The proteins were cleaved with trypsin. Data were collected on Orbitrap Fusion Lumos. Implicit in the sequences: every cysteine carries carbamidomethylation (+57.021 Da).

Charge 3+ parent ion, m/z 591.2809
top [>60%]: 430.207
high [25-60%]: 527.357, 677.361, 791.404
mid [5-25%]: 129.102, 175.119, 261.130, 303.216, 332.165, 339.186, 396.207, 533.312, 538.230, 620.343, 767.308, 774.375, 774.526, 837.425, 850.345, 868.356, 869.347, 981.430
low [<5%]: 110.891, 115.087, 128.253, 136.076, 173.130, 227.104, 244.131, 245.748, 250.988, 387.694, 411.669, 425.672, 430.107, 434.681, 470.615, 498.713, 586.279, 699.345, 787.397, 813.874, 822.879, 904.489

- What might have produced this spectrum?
  - KDMYNDTLNGSTEKR (prob. 99%)

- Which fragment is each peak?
  immonium Y 136.076 | y1 175.119 | b2-NH3 227.104 | b2 244.131 | y2 303.216 | y6^2 339.186 | y7-NH3^2 387.694 | y7^2 396.207 | b7-H2O^2 425.672 | b7^2 434.681 | y4 533.312 | b4 538.230 | y5 620.343 | y6 677.361 | y12^2 699.345 | b6 767.308 | y7-NH3 774.375 | y7 791.404 | y14-NH3^2 813.874 | b7-H2O 850.345 | b7 868.356 | y8 904.489 | b8 981.430

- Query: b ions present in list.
  b2, b4, b6, b7 and b8.

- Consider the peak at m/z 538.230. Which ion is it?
  The peak at m/z 538.230 belongs to b4, i.e. the first 4 residues (KDMY), charge 1+.